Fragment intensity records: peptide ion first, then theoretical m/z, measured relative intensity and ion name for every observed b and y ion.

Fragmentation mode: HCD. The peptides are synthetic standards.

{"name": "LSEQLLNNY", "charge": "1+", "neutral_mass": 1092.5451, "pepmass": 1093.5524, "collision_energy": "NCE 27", "data": [[182.081,1,"y1"],[201.123,4,"b2"],[296.124,10,"y2"],[330.166,6,"b3"],[410.167,11,"y3"],[458.225,88,"b4"],[523.251,10,"y4"],[571.309,100,"b5"],[636.335,9,"y5"],[684.393,37,"b6"],[764.394,7,"y6"],[798.436,14,"b7"],[893.436,1,"y7"],[912.479,11,"b8"],[980.468,1,"y8"]]}

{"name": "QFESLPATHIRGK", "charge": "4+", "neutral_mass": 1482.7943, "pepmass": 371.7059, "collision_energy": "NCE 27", "data": [[147.113,10,"y1"],[204.131,3,"y5 3+"],[204.134,3,"y2"],[276.134,6,"b2"],[293.843,43,"y8 3+"],[305.693,12,"y5 2+"],[356.217,23,"y6 2+"],[360.235,6,"y3"],[391.735,32,"y7 2+"],[405.177,10,"b3"],[440.262,100,"y8 2+"],[452.586,14,"y12 3+"],[473.319,18,"y4"],[492.209,20,"b4"],[610.378,20,"y5"],[711.426,19,"y6"],[782.463,14,"y7"]]}

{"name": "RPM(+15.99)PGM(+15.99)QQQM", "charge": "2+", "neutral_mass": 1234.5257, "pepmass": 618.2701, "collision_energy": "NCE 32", "data": [[150.058,20,"y1"],[254.161,43,"b2"],[278.117,26,"y2"],[351.657,29,"b6 2+"],[401.197,100,"b3"],[406.175,4,"y3"],[415.686,34,"b7 2+"],[479.715,53,"b8 2+"],[543.745,37,"b9 2+"],[555.271,30,"b5"],[702.306,92,"b6"],[830.365,68,"b7"],[835.344,10,"y7"],[958.423,78,"b8"],[1086.482,6,"b9"]]}

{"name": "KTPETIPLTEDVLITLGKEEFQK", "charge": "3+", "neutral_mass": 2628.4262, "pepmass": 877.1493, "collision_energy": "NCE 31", "data": [[147.113,18,"y1"],[230.150,19,"b2"],[275.171,6,"y2"],[422.240,11,"y3"],[456.245,5,"b4"],[489.766,5,"y8 2+"],[540.290,16,"y9 2+"],[551.282,12,"y4"],[596.832,9,"y10 2+"],[613.319,17,"b11 2+"],[653.374,14,"y11 2+"],[662.853,13,"b12 2+"],[670.377,36,"b6"],[680.325,15,"y5"],[702.909,3,"y12 2+"],[808.420,12,"y6"],[826.461,3,"b15 2+"],[865.441,60,"y7"],[875.467,9,"y15 2+"],[880.514,7,"b8"],[978.525,26,"y8"],[980.536,100,"y17 2+"],[1037.078,5,"y18 2+"],[1079.573,61,"y9"],[1087.601,8,"y19 2+"],[1110.604,3,"b10"],[1192.657,35,"y10"],[1200.649,18,"y21 2+"],[1225.631,21,"b11"],[1305.741,19,"y11"],[1324.699,12,"b12"],[1404.810,7,"y12"],[1437.784,8,"b13"],[1519.837,7,"y13"],[1550.868,3,"b14"],[1648.879,4,"y14"],[1749.927,4,"y15"],[1960.064,10,"y17"]]}